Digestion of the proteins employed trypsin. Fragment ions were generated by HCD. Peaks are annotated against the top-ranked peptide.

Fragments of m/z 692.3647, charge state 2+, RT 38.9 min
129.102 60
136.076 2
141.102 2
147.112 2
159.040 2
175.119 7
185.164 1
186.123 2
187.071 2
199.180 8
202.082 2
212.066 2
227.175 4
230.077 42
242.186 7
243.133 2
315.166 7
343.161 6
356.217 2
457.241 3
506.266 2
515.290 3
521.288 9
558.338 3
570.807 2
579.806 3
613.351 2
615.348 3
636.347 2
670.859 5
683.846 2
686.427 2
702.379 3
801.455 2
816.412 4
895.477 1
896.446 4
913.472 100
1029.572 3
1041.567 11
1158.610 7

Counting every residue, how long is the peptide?
It has 12 residues.

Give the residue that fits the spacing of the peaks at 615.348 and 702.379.
The residue matching the gap of 87.031 is serine (S), residue mass 87.032.

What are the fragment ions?
175.119	y1
615.348	y5
702.379	y6
913.472	y8
457.241	y8^2
1041.567	y9
521.288	y9^2
613.351	y11^2
159.040	b1
230.077	b2
343.161	b3
896.446	y8-NH3
212.066	b2-H2O
202.082	a2
315.166	a3
683.846	precursor-NH3^2
242.186	internal LK

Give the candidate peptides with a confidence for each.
{"(carb)-DALKPNSPLTER": 0.99}
Likely co-fragmented peptide: IIELDDKGQVVR, 2+, precursor 692.90. Ions: b2 227.175, b3 356.217, y5 558.338, y6 686.427, y7 801.455, y9 1029.572, y10 1158.610